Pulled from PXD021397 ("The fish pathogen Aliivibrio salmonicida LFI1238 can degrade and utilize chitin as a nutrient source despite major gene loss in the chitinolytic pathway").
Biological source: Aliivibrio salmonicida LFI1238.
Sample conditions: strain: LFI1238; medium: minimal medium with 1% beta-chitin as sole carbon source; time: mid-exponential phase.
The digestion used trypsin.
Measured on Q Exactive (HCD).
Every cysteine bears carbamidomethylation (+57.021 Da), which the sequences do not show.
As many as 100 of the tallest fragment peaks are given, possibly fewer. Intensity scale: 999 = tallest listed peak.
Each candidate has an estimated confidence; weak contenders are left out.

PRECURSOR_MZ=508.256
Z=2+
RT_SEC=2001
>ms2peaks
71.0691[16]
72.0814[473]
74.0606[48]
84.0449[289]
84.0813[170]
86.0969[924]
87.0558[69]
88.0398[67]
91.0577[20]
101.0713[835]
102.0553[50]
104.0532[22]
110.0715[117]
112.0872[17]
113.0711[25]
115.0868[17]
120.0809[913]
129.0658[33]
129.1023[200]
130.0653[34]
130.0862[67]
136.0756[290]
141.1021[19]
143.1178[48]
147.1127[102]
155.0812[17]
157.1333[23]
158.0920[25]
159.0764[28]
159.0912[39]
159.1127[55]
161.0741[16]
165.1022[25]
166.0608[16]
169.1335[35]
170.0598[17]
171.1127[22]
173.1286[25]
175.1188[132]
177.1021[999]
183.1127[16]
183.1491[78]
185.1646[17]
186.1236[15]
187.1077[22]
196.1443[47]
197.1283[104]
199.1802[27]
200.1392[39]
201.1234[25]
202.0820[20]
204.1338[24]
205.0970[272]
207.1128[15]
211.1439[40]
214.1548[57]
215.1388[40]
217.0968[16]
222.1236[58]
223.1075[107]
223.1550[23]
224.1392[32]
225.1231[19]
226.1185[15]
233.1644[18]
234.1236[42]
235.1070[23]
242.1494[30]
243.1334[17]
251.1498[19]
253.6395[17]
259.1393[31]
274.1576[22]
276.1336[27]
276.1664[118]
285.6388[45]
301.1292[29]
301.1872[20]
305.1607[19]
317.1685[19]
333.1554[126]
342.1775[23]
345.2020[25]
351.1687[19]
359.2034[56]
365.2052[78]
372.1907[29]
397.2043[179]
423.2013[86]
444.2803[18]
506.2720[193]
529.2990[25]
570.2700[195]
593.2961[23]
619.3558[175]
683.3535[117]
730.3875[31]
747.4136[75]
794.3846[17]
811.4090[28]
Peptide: GFQLFM(+15.99)TR (prob. 99%)
Modifications: oxidation on M6 | Calculated mass: 1014.4957 Da | Matched intensity: 64% | From protein: Transcription termination/antitermination protein NusA (nusA, B6ENE1) | Protein positions: 192-199 | Precursor neutral mass: 1014.497 Da
Assigned peaks: 74.0606 is immonium T; 84.0449 is immonium Q-NH3; 86.0969 is immonium L/I; 101.0713 is immonium Q; 104.0532 is immonium M; 112.0872 is immonium R-NH3; 120.0809 is immonium F; 158.0920 is y1-NH3; 175.1188 is y1; 177.1021 is a2; 205.0970 is b2; 214.1548 is int. QL-CO; 242.1494 is int. QL; 253.6395 is y4-CH4SO(2+); 259.1393 is y2-NH3; 276.1336 is int. FQ; 276.1664 is y2; 285.6388 is y4(2+); 305.1607 is a3; 333.1554 is b3; 342.1775 is y5(2+); 359.2034 is y3-CH4SO; 397.2043 is y6-H2O(2+); 423.2013 is y3; 506.2720 is y4-CH4SO; 570.2700 is y4; 619.3558 is y5-CH4SO; 683.3535 is y5; 747.4136 is y6-CH4SO; 794.3846 is y6-NH3; 811.4090 is y6